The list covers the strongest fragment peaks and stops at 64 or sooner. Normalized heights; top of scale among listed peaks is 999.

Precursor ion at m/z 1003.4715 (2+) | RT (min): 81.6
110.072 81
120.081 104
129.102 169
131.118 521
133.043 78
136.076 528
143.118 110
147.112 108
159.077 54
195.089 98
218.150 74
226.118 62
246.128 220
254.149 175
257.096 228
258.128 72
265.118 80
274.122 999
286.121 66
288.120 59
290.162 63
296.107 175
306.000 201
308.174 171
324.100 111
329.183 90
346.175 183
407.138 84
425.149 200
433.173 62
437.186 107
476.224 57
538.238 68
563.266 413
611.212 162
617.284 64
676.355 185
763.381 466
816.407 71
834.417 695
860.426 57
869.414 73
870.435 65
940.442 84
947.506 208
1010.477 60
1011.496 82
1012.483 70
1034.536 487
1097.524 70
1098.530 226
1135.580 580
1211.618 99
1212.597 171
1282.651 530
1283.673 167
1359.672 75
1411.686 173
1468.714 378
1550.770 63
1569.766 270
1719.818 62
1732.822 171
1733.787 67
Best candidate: IC[Carbamidomethyl]YTGEFTSIASLSEEAK [very strong, 99%]
Modified residues: carbamidomethylation on C2; Formula: C87H136N20O32S; Precursor mass error: -3.3 ppm; Cleavages seen: 14 of 17; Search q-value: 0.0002; Protein: Aminotransferase (aspC, Q18CJ7); Residues: 207-224; Organism: Clostridioides difficile; Observed mass: 2004.928 Da; Residues whose order the peaks leave open: I1-C2, S14-E16
Fragment annotation: F immonium at 120.081 | y1-H2O at 129.102 | C(cam) immonium at 133.043 | Y immonium at 136.076 | y1 at 147.112 | internal TG at 159.077 | y2 at 218.150 | a2 at 246.128 | internal YT at 265.118 | b2 at 274.122 | internal TGE at 288.120 | internal C[Carbamidomethyl]Y-CO at 296.107 | internal C[Carbamidomethyl]Y at 324.100 | y3-H2O at 329.183 | internal C[Carbamidomethyl]YT-H2O at 407.138 | internal C[Carbamidomethyl]YT at 425.149 | b3 at 437.186 | b4 at 538.238 | y5 at 563.266 | y6 at 676.355 | y7 at 763.381 | y8-H2O at 816.407 | y8 at 834.417 | y9 at 947.506 | y10 at 1034.536 | y11 at 1135.580 | y12 at 1282.651 | y13 at 1411.686 | y14 at 1468.714 | y15 at 1569.766 | y16 at 1732.822

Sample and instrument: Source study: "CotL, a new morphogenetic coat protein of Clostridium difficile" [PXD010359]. organism=Clostridioides difficile 630. The study characterises CotL, a spore coat protein of Clostridioides difficile needed for assembly of the spore coat and exosporium. Shotgun proteomics of purified spores was used to identify spore proteins. Only one run, from strain 630 spores, is deposited here. The sample: strain: 630; material: spores; extract: total spore proteins, urea 8 M. The protease here was trypsin. How were the spectra acquired? On Q Exactive HF, using HCD.